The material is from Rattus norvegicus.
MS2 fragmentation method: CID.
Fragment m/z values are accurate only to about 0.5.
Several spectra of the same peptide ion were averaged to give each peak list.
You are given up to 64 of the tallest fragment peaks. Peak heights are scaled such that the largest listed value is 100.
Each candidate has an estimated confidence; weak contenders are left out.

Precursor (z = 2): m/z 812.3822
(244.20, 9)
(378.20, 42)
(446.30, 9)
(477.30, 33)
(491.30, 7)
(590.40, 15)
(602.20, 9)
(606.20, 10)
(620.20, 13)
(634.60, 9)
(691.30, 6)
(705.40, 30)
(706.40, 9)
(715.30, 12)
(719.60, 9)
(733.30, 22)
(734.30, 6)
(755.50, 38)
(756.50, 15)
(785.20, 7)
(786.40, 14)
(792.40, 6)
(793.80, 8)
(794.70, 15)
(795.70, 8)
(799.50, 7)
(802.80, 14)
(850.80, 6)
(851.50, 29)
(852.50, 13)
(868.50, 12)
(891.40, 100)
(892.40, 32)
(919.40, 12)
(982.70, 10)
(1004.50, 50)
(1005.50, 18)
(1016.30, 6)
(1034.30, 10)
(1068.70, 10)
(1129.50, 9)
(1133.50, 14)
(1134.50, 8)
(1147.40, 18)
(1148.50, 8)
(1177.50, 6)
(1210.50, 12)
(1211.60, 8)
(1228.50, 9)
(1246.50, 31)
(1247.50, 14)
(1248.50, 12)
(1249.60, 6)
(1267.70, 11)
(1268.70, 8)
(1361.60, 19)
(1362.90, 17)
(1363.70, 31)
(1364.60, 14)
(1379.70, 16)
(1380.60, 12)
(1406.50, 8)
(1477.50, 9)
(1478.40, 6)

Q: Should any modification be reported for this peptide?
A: Yes, it has carbamidomethylation on C12.

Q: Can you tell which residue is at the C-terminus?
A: Lysine [K].

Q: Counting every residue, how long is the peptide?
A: 14 amino acid residues.

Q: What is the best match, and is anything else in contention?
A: FLDDELADDIVC(cam)AK
Est. probability: 99%
Also possible: n/a

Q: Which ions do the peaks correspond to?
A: 378.20: y3; 477.30: y4; 590.40: y5; 705.40: y6; 891.40: y8; 446.30: y8++; 1004.50: y9; 1133.50: y10; 1363.70: y12; 491.30: b4; 620.20: b5; 733.30: b6; 919.40: b8; 1034.30: b9; 1147.40: b10; 1246.50: b11; 1406.50: b12; 1477.50: b13; 602.20: b5-H2O; 715.30: b6-H2O; 786.40: b7-H2O; 1016.30: b9-H2O; 1129.50: b10-H2O; 1228.50: b11-H2O; 706.40: y6 iso1; 734.30: b6 iso1; 892.40: y8 iso1; 1005.50: y9 iso1; 1134.50: y10 iso1; 1148.50: b10 iso1; 1247.50: b11 iso1; 1364.60: y12 iso1; 1478.40: b13 iso1